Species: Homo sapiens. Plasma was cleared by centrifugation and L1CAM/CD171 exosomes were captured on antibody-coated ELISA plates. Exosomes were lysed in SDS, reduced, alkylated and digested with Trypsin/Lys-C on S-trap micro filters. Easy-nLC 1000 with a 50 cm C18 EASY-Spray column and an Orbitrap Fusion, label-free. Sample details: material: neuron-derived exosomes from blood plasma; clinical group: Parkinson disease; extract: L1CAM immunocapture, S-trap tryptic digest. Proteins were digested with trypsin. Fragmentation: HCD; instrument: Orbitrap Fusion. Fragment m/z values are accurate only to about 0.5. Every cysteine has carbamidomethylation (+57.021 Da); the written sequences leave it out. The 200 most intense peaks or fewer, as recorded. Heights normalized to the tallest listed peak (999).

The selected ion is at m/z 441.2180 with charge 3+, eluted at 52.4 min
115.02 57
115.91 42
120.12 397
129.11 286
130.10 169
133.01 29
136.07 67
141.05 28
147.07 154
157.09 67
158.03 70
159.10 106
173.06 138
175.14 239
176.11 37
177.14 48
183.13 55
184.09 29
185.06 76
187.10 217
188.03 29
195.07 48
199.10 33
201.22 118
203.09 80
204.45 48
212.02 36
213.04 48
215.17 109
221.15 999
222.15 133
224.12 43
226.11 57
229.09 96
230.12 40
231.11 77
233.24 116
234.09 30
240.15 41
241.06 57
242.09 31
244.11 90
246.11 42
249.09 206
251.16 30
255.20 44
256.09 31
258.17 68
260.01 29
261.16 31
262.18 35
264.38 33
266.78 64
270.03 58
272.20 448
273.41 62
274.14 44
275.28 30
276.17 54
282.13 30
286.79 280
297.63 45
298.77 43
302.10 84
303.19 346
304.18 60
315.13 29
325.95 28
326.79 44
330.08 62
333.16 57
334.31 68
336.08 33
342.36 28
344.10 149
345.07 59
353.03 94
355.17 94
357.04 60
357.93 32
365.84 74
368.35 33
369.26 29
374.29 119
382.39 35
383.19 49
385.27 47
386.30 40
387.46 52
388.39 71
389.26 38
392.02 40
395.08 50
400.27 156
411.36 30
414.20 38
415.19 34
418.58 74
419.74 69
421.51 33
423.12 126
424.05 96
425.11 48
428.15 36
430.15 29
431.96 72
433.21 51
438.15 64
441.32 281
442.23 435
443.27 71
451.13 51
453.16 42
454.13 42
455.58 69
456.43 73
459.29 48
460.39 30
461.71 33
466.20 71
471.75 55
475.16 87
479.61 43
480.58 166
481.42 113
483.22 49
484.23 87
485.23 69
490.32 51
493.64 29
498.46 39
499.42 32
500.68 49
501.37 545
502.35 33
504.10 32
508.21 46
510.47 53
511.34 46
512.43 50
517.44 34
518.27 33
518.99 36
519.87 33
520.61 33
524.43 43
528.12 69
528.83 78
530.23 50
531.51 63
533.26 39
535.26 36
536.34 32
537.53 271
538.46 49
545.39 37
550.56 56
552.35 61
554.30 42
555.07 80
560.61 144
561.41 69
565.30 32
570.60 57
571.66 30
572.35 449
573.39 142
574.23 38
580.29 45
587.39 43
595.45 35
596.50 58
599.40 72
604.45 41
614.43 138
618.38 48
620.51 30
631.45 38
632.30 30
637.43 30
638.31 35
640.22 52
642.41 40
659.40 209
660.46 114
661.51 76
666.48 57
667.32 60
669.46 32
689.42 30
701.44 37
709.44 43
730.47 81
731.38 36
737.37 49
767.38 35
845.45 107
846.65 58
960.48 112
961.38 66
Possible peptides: {"TFLDDASPGDKR": "99%"}
Mass error: +0.9 ppm; Matched intensity: 30%; Bonds covered: 9 of 11; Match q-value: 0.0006; From protein: Apolipoprotein B-100 (APOB, P04114); Organism: Homo sapiens; Specificity: one end was not made by the enzyme
Matched peaks: imm. F (120.12) | y1 (175.14) | a2 (221.15) | b2 (249.09) | y5^2 (286.79) | y2 (303.19) | y3-H2O (400.27) | y8^2 (423.12) | y4 (475.16) | b10-H2O^2 (501.37) | y10^2 (537.53) | y5 (572.35) | y5+i (573.39) | y6 (659.40) | y6+i (660.46) | y7 (730.47) | y7+i (731.38) | y8 (845.45) | y9 (960.48) | y9+i (961.38)